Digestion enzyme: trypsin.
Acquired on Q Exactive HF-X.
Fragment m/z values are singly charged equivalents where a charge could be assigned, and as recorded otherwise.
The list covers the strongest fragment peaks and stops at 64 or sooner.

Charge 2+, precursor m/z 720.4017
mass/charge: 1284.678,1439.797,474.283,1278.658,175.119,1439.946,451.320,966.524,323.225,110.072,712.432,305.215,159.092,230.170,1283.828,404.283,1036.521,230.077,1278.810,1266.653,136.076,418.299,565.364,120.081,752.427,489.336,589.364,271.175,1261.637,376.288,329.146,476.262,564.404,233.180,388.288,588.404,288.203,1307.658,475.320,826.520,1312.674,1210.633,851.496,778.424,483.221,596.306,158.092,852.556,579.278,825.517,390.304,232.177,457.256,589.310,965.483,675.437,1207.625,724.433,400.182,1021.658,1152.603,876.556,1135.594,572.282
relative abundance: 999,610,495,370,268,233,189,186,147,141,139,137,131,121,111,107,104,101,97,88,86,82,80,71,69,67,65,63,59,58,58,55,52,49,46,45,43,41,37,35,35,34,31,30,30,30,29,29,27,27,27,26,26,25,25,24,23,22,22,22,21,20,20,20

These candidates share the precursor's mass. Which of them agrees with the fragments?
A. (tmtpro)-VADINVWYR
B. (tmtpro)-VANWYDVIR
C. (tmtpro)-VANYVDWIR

Candidate C.

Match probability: 0.99
Labelled peaks: y1 = 175.119; y2 = 288.203; y3 = 474.283; y4 = 589.310; y7 = 965.483; y8 = 1036.521; b1 = 404.283; b2 = 475.320; b3 = 589.364; b4 = 752.427; b5 = 851.496; b6 = 966.524; b7 = 1152.603; y1-NH3 = 158.092; y2-NH3 = 271.175; y3-NH3 = 457.256; y4-NH3 = 572.282; a1 = 376.288; a4 = 724.433; parent = 1439.797; Imm-Y = 136.076; Imm-W = 159.092; cleaved tag = 305.215